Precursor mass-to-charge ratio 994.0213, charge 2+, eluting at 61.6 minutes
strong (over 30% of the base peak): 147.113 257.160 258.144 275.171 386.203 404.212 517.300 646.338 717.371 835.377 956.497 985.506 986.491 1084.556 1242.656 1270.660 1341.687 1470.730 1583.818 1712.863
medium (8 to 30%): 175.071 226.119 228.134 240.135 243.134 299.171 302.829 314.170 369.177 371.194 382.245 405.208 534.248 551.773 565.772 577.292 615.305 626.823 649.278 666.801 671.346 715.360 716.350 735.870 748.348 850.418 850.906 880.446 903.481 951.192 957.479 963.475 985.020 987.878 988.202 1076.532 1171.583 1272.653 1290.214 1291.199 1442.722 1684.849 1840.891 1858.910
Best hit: LNAMERQLQSVAELEQK
Confidence in the match: 99%
Also possible: nothing close
PTMs: none | Explained intensity: 69% | Source protein: HECT domain E3 ubiquitin protein ligase 4 (Hectd4, E9Q2E4) | Residues: 1374-1390 | Observed mass: 1986.028 Da
Peaks accounted for: 147.113 y(1)+ | 275.171 y(2)+ | 404.212 y(3)+ | 517.300 y(4)+ | 646.338 y(5)+ | 717.371 y(6)+ | 903.481 y(8)+ | 880.446 y(15)++ | 228.134 b(2)+ | 299.171 b(3)+ | 715.360 b(6)+ | 956.497 b(8)+ | 1084.556 b(9)+ | 1171.583 b(10)+ | 1270.660 b(11)+ | 1341.687 b(12)+ | 671.346 b(12)++ | 1470.730 b(13)+ | 735.870 b(13)++ | 1583.818 b(14)+ | 1712.863 b(15)+ | 1840.891 b(16)+ | 257.160 y(2)-H2O+ | 258.144 y(2)-NH3+ | 386.203 y(3)-H2O+ | 577.292 b(10)-H2O++ | 626.823 b(11)-H2O++ | 1242.656 a(11)+ | 985.020 p-H2O++ | 985.506 p-NH3++ | 243.134 int EL | 314.170 int AEL | 371.194 int LEQ

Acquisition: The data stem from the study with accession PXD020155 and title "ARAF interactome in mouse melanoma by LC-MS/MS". The sample was prepared from Mus musculus. Sample details: strain: NRAS-mutated mouse melanoma cells; material: cultured melanoma cells; medium: HAM F-12 with 10% fetal bovine serum; extract: anti-ARAF immunoprecipitation, on-bead tryptic digest. Cleaved with trypsin. Instrument and fragmentation method: Q Exactive HF-X, HCD.